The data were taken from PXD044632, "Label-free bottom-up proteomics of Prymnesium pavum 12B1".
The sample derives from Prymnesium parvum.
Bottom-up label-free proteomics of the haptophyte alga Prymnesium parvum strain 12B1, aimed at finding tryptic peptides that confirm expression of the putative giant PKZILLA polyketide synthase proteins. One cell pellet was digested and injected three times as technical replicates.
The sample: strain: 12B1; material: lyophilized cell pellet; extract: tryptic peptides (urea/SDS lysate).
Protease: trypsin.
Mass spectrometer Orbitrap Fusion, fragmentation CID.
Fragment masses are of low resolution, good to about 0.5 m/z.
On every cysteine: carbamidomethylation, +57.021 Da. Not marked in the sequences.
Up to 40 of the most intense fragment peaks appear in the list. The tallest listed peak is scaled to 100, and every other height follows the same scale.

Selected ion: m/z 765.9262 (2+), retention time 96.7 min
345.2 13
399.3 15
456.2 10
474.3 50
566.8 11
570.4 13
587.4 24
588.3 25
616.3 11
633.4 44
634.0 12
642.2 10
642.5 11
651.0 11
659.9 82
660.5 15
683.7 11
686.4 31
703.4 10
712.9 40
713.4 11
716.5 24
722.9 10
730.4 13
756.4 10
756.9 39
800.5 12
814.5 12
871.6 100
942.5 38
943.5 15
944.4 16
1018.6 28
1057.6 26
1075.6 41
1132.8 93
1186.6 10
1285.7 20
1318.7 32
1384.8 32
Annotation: y3 345.2; y4 474.3; y5 587.4; y6 686.4; y7 814.5; y8 871.6; y9 1018.6; y10 1075.6; y11 1132.8; y11++ 566.8; y13 1318.7; y13++ 659.9; y14++ 716.5; b4 399.3; b5 456.2; b10 944.4; b11 1057.6; b12 1186.6; b13 1285.7; b14 1384.8; y5-NH3 570.4; y13-H2O++ 651.0; p-H2O++ 756.9
Top candidate: VLGEGGFGQVIEVVK
Probability correct: 60%
Close rivals: VLGEGGFGQVLEVVK, 35%
The sequence fits with Ile and with Leu.
Observed mass: 1529.838 Da